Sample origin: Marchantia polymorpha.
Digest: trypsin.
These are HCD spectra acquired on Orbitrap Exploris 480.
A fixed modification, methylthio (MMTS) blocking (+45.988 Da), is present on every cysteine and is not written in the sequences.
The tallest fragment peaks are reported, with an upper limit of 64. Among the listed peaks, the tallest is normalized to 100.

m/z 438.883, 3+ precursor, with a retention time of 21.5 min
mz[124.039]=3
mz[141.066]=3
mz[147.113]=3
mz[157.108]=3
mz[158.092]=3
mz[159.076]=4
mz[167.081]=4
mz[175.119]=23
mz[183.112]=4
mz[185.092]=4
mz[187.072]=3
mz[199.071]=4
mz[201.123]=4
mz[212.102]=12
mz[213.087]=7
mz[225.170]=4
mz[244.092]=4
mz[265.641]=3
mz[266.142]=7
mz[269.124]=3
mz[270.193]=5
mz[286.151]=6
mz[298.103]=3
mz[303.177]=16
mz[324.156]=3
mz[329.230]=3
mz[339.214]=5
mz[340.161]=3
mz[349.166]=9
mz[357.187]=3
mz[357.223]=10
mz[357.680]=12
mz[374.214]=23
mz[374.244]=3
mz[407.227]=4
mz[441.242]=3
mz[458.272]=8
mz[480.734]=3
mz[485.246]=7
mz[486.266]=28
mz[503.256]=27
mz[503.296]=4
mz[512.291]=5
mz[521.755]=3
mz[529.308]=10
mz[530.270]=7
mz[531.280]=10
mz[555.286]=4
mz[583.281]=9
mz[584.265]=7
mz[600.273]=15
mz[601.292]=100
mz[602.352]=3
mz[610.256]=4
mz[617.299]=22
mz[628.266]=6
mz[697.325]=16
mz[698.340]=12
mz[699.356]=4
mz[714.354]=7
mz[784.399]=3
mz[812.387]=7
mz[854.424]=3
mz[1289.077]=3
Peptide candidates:
1) RLSEDPNEAQR (0.99)
Molecular formula: C52H87N19O21 | Monoisotopic mass: 1313.6324 Da | Intensity explained: 77% | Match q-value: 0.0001 | Neutral mass: 1313.627 Da
Matched peaks: 157.108 y1-H2O | 158.092 y1-NH3 | 175.119 y1 | 183.112 int LS-H2O | 185.092 int DP-CO | 201.123 int LS | 212.102 int PN | 213.087 int DP | 244.092 int NE | 270.193 b2 | 286.151 y2-NH3 | 303.177 y2 | 329.230 a3 | 339.214 b3-H2O | 349.166 y6-NH3 2+ | 357.187 y3-NH3 | 357.223 b3 | 357.680 y6 2+ | 374.214 y3 | 458.272 a4 | 485.246 y4-H2O | 486.266 b4 | 503.256 y4 | 583.281 b5-H2O | 584.265 b5-NH3 | 600.273 y5-NH3 | 601.292 b5 | 617.299 y5 | 697.325 y6-NH3 | 698.340 b6 | 714.354 y6 | 812.387 b7